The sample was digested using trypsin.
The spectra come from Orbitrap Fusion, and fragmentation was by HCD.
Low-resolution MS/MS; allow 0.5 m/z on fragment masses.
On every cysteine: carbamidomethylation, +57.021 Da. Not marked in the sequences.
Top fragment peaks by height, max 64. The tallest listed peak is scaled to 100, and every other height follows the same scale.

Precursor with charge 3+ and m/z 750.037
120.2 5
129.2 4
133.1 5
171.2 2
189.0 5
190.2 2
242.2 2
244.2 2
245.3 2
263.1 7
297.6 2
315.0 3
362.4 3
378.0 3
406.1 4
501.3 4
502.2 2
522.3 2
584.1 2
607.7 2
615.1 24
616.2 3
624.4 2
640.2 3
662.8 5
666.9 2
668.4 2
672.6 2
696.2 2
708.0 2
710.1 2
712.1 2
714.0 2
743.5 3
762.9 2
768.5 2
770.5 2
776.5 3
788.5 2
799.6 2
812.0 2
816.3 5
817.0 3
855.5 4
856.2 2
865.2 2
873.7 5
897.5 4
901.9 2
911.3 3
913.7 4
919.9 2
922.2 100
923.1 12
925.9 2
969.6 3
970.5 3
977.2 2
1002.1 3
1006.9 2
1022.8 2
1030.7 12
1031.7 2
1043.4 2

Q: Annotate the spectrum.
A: 501.3 y5 | 743.5 y7 +EI | 873.7 y16^2+ | 922.2 y17^2+ +P | 615.1 y17^3+ | 1002.1 y18^2+ +C | 1030.7 y19^2+ +G | 189.0 b2 +ST | 406.1 b4 +GC | 1043.4 b10-H2O | 120.2 imm F

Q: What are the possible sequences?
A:
#1 STGCPNGCARPFISEIGLVGR 99%

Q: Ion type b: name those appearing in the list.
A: b2 and b4.